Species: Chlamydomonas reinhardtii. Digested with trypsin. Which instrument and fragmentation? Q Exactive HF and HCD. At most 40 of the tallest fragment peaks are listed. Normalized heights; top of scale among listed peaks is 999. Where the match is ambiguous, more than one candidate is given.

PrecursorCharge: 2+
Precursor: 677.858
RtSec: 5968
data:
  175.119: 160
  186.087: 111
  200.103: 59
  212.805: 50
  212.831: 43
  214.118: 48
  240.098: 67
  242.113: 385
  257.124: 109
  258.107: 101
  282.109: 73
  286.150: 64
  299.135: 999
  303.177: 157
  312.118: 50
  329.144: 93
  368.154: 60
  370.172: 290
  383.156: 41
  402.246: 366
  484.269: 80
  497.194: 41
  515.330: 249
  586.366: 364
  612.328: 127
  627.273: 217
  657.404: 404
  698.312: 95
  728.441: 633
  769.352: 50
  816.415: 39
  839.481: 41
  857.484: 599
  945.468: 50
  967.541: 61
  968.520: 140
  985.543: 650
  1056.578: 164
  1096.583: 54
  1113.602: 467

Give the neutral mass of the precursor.
Neutral mass = 2 × (m/z − 1.00728) = 1353.701 Da.

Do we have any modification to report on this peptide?
Yes. Modification list: acetylation on the N-terminus.

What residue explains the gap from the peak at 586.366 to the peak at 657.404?
For a gap of 71.038, the match is alanine (A), with residue mass 71.037.

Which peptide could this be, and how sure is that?
1) [Acetyl]-AQGAQEAAAIVQR (confidence 99%)

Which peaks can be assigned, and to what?
| m/z | ion |
|---|---|
| 175.119 | y1 |
| 303.177 | y2 |
| 402.246 | y3 |
| 515.330 | y4 |
| 586.366 | y5 |
| 657.404 | y6 |
| 728.441 | y7 |
| 857.484 | y8 |
| 985.543 | y9 |
| 1056.578 | y10 |
| 1113.602 | y11 |
| 242.113 | b2 |
| 299.135 | b3 |
| 370.172 | b4 |
| 627.273 | b6 |
| 698.312 | b7 |
| 769.352 | b8 |
| 286.150 | y2-NH3 |
| 839.481 | y8-H2O |
| 968.520 | y9-NH3 |
| 484.269 | y9-H2O^2 |
| 1096.583 | y11-NH3 |
| 612.328 | y12-H2O^2 |
| 282.109 | b3-NH3 |
| 214.118 | a2 |
| 186.087 | int QG |
| 200.103 | int AQ |
| 240.098 | int QE-H2O |
| 257.124 | int QGA |
| 258.107 | int QE |
| 329.144 | int AQE |

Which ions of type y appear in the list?
y1, y2, y3, y4, y5, y6, y7, y8, y9, y10 and y11.